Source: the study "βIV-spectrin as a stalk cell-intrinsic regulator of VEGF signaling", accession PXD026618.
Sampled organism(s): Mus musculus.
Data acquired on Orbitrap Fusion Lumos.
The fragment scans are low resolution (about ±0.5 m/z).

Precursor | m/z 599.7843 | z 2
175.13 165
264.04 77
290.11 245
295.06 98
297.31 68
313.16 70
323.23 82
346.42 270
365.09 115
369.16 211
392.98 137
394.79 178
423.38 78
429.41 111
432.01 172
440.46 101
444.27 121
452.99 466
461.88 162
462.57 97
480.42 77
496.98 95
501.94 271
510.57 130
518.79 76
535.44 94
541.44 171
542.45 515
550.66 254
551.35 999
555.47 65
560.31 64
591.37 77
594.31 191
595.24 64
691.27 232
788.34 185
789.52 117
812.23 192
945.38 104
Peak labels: 175.13 [y(1)] | 313.16 [b(3)-H3PO4] | 346.42 [y(6)²⁺] | 369.16 [y(3)] | 392.98 [b(3)-H2O] | 394.79 [y(7)²⁺] | 429.41 [y(8)-H3PO4²⁺] | 480.42 [y(4)-NH3] | 550.66 [p-H3PO4²⁺] | 594.31 [y(5)] | 595.24 [y(5) M+1] | 691.27 [y(6)] | 788.34 [y(7)] | 789.52 [y(7) M+1] | 812.23 [b(7)-H2O]
Likeliest peptide: QDS[Phospho]PPPKPPR
Confidence: confident
Molecular formula: C49H80N15O18P
Calculated monoisotopic mass: 1197.5543 Da
Precursor mass error: -0.2 ppm
Share of listed intensity explained: 35%
Organism: Mus musculus
Residues the ladder does not order: Q1-S3, P6-K7